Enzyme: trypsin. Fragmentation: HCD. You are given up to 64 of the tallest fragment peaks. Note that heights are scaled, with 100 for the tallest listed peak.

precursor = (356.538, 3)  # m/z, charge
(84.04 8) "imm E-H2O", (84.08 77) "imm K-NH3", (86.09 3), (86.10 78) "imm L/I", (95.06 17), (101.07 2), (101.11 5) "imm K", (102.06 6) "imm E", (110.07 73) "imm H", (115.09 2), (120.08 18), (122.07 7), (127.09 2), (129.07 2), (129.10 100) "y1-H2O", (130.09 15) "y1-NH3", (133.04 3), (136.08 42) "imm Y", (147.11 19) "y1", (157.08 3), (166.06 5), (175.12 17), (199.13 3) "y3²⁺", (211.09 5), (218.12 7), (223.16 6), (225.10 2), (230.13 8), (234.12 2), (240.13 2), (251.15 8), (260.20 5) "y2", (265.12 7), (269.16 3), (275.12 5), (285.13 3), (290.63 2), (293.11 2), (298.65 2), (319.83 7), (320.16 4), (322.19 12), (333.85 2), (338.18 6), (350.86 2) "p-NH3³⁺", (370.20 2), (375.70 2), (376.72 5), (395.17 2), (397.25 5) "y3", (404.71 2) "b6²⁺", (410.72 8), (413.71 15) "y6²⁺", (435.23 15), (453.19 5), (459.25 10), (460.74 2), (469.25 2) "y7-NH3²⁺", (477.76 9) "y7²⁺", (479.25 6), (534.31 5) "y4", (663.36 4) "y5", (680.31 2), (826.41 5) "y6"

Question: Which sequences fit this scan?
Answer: LKYEHHLK (0.99)

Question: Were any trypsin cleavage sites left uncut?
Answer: 1 missed: after K2.